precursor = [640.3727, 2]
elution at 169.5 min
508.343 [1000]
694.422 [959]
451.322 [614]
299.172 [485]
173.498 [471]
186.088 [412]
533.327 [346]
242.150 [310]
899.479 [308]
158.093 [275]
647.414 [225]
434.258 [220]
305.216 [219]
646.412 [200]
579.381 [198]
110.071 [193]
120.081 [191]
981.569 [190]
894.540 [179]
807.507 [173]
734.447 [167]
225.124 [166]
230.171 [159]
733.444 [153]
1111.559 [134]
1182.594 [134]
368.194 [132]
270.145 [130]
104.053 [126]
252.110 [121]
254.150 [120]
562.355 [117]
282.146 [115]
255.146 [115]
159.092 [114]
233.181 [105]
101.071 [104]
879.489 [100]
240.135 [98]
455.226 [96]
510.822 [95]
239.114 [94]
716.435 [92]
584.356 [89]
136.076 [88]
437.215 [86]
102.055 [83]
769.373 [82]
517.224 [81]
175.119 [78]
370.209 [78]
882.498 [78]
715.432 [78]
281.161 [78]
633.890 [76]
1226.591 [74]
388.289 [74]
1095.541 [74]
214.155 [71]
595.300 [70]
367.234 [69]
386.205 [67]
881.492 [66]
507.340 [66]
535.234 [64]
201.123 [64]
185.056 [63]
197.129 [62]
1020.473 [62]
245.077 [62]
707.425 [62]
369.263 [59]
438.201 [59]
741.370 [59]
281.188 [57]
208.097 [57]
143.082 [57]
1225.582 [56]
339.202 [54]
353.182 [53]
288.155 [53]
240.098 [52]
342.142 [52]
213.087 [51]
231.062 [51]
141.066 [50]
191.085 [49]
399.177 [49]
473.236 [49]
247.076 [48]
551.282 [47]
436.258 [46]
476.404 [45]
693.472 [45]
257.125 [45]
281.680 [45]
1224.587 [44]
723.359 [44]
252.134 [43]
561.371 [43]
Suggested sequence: NALSSLWGK[TMTpro] (prob. 99%)
Mods: a TMTpro tag on K9
Elemental formula: C52[13C]7H95N13[15N]2O16
Monoisotopic mass: 1278.7257 Da
Mass error: +4.0 ppm
Backbone bonds with an ion: 7 of 8
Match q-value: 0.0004
Residues the ladder does not order: N1-A2
Assigned peaks: {"y2": 508.34, "y3": 694.42, "y1": 451.32, "b3": 299.17, "b2": 186.09, "a2": 158.09, "cleaved tag": 305.22, "y6": 981.57, "y5": 894.54, "y4": 807.51, "b4-H2O": 368.19, "LSS-H2O internal": 270.15, "b3-NH3": 282.15, "W immonium": 159.09, "b5-H2O": 455.23, "b3-H2O": 281.16, "b4": 386.21, "LSS internal": 288.16, "b5": 473.24}

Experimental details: The specimen is from Mus musculus. The digesting enzyme was trypsin. Setup: Orbitrap Fusion, HCD.